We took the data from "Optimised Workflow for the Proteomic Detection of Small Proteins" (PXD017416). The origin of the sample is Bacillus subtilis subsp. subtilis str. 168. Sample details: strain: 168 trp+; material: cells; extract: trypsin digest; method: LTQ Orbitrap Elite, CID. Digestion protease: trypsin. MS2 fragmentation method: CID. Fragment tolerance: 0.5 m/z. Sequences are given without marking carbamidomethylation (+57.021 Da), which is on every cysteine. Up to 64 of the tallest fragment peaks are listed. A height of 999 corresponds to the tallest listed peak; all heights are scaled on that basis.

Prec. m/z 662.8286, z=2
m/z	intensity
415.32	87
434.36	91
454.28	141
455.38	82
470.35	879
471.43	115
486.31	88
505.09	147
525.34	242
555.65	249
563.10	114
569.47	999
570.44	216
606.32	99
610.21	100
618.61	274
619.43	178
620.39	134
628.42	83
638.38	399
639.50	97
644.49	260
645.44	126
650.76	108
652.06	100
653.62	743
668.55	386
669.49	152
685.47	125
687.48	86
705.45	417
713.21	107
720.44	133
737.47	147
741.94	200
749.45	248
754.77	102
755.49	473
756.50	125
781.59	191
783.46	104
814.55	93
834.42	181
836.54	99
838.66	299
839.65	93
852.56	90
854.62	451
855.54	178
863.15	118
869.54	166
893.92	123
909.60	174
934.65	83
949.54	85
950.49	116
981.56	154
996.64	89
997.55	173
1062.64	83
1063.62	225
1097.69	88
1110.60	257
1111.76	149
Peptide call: ITEEDVIAFCK [99%]
Elemental formula: C58H93N13O20S
Calculated monoisotopic mass: 1323.6381 Da
Mass error: +3.5 ppm
Explained intensity: 20%
Bond coverage: 7 of 10
Taxon: Bacillus subtilis
Precursor neutral mass: 1323.643 Da
Order not shown by the fragments: I1-T2, F9-K11
Peak assignments:
y_3: 454.28
y_4: 525.34
y_5: 638.38
y_5 isotope: 639.50
parent-H2O++: 653.62
b_6: 687.48
y_6: 737.47
y_7: 852.56
y_8: 981.56
y_9: 1110.60
y_9 isotope: 1111.76